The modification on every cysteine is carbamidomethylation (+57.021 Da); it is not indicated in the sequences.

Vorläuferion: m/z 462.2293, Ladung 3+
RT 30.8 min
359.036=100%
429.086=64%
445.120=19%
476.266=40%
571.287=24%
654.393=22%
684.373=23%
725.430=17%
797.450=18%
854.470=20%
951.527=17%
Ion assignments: 571.287 y5; 684.373 y6; 797.450 y7; 854.470 y8; 951.527 y9; 476.266 y9++
Top hit: SCWPGILAHESK (prob. 90%)
PTMs: only the fixed ones | Elemental formula: C61H93N17O18S | Mass error: +4.0 ppm | Intensity explained: 39% | Cleavages seen: 5 of 11 | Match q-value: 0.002 | Residues whose order the peaks leave open: S1-W3, A8-K12

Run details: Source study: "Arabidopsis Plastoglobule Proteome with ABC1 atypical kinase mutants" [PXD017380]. Sampled organism(s): Arabidopsis thaliana. Experimental condition: strain: Col-0; time: 2.5 weeks growth; medium: soil, 16 hour photoperiod. For digestion, trypsin was used. The data come from Q Exactive.